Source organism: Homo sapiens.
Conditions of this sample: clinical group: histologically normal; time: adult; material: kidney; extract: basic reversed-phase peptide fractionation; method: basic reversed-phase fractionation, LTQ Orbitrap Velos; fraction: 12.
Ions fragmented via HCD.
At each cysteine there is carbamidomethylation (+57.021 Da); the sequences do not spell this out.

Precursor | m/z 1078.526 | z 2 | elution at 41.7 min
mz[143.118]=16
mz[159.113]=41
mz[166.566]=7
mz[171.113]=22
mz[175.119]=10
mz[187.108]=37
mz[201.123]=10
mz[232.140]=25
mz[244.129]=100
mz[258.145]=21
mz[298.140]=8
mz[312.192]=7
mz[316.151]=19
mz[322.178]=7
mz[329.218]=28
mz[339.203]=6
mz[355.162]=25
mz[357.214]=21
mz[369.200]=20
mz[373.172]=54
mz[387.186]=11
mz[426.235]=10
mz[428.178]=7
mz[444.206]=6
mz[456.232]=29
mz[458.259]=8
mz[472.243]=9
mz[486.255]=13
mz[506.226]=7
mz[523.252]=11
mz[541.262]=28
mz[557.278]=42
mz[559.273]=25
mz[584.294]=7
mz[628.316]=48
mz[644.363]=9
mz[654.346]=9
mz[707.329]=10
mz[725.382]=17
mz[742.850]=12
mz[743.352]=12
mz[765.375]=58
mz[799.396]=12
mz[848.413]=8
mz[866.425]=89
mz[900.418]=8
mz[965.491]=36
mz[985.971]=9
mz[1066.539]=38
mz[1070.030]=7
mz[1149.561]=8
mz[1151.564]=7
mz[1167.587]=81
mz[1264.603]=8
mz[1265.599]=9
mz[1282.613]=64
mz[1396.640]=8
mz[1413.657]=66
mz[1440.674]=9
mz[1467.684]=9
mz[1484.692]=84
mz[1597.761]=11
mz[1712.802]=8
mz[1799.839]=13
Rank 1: SVGLSDIAMDTTVTHATSHGR, 0.99
Modified residues: none; Monoisotopic mass: 2155.0328 Da; Cleavages seen: 19 of 20; From protein: Basement membrane-specific heparan sulfate proteoglycan core protein (HSPG2, P98160); Protein positions: 704-724; Measured neutral mass: 2155.037 Da
Peak annotations:
175.119 y1
232.140 y2
369.200 y3
456.232 y4
557.278 y5
628.316 y6
765.375 y7
866.425 y8
965.491 y9
1066.539 y10
1167.587 y11
584.294 y11^2
1282.613 y12
1413.657 y13
707.329 y13^2
1484.692 y14
742.850 y14^2
799.396 y15^2
1712.802 y16
1799.839 y17
900.418 y17^2
187.108 b2
244.129 b3
357.214 b4
559.273 b6
848.413 y8-H2O
1264.603 y12-H2O
1396.640 y13-NH3
339.203 b4-H2O
426.235 b5-H2O
541.262 b6-H2O
654.346 b7-H2O
725.382 b8-H2O
159.113 a2
329.218 a4
143.118 int GL-CO
171.113 int GL
201.123 int LS
258.145 int GLS
298.140 int LSD-H2O
316.151 int LSD
373.172 int GLSD
387.186 int SDIA
743.352 y14^2 iso1
1265.599 y12-H2O iso1